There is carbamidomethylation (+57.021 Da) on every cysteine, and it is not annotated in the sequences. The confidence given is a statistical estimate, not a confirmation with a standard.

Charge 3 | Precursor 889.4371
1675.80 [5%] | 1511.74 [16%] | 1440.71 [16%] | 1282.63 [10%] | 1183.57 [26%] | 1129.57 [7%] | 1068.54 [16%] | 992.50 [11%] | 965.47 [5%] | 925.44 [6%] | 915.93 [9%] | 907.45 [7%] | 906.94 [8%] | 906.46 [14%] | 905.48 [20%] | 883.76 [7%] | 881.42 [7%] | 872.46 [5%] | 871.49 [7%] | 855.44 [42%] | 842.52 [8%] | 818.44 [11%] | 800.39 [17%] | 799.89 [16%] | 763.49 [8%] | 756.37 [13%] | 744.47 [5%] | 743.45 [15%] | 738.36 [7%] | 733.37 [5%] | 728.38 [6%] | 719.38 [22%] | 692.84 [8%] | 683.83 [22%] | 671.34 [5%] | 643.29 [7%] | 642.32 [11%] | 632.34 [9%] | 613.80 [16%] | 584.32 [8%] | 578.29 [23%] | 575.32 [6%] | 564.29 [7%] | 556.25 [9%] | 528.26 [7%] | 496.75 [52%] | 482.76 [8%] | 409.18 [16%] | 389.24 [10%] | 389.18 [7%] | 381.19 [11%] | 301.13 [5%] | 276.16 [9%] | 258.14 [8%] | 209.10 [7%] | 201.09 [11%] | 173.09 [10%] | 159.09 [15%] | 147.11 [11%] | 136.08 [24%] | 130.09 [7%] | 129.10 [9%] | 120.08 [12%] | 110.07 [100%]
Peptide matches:
* AEAHFSLVHYAGTVDYSVSGWLEK, 0.99
Error: +3.1 ppm
Intensity explained: 85%
Cleavages seen: 20 of 23
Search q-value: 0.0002
From protein: Myosin-3 (Myh3, P13541)
Position in protein: 574-597
Ions assigned:
- 147.11: y1+
- 276.16: y2+
- 389.24: y3+
- 575.32: y4+
- 632.34: y5+
- 719.38: y6+
- 818.44: y7+
- 905.48: y8+
- 1068.54: y9+
- 1183.57: y10+
- 1282.63: y11+
- 1440.71: y13+
- 1511.74: y14+
- 1129.57: y20++
- 201.09: b2+
- 409.18: b4+
- 556.25: b5+
- 756.37: b7+
- 855.44: b8+
- 992.50: b9+
- 496.75: b9++
- 578.29: b10++
- 613.80: b11++
- 642.32: b12++
- 692.84: b13++
- 799.89: b15++
- 881.42: b16++
- 129.10: y1-H2O+
- 130.09: y1-NH3+
- 258.14: y2-H2O+
- 738.36: b7-H2O+
- 683.83: b13-H2O++
- 733.37: b14-H2O++
- 915.93: b17-H2O++
- 965.47: b18-H2O++
- 173.09: a2+
- 381.19: a4+
- 528.26: a5+
- 728.38: a7+
- 883.76: p-NH3+++
- 209.10: int AH
- 301.13: int HY
- 110.07: imm(H)
- 120.08: imm(F)
- 136.08: imm(Y)
- 159.09: imm(W)
- 800.39: b15++ isotope

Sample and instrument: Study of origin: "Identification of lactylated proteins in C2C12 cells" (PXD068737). This one is from Mus musculus. Recorded for this sample: strain: C2C12; material: cells; treatment: lactate; dose: 50 mM; extract: anti-lactyl-lysine immunoprecipitation. Cleavage enzyme: trypsin. Instrument: Orbitrap Exploris 480, HCD.